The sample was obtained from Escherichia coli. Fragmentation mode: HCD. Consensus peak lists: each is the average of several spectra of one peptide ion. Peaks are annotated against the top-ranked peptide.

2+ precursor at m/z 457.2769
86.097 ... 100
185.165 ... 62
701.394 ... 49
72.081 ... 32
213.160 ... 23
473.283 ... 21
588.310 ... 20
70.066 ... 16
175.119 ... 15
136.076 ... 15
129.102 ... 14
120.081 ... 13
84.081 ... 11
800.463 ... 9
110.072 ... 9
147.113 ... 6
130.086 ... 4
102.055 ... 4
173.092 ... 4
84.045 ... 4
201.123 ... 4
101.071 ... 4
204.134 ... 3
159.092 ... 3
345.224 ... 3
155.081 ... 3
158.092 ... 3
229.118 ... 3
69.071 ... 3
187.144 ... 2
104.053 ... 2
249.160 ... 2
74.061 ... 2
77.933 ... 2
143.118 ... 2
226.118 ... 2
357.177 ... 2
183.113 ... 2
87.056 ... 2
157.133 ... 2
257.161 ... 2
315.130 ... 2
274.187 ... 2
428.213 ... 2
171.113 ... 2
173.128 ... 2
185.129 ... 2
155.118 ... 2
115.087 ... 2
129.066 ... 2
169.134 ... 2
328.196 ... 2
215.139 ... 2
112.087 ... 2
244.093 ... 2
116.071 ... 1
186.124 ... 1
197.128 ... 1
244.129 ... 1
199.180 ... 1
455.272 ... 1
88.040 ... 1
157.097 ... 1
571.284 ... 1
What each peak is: 175.119 is y1, 274.187 is y2, 345.224 is y3, 473.283 is y4, 588.310 is y5, 701.394 is y6, 800.463 is y7, 213.160 is b2, 158.092 is y1-NH3, 257.161 is y2-NH3, 328.196 is y3-NH3, 455.272 is y4-H2O, 571.284 is y5-NH3, 185.165 is a2, 143.118 is internal AV-CO, 171.113 is internal AV, 201.123 is internal ID-CO, 229.118 is internal ID, 244.093 is internal DQ, 315.130 is internal DQA, 357.177 is internal IDQ, 428.213 is internal IDQA, 72.081 is imm. V, 84.045 is imm. Q-NH3, 86.097 is imm. L/I, 88.040 is imm. D, 101.071 is imm. Q, 112.087 is imm. R-NH3
Best hit: IVIDQAVR - 0.99
Elemental formula: C40H72N12O12; Calculated monoisotopic mass: 912.5393 Da; Explained intensity: 72%; Bonds covered: 7 of 7; Species: Escherichia coli; Residues the ladder does not order: none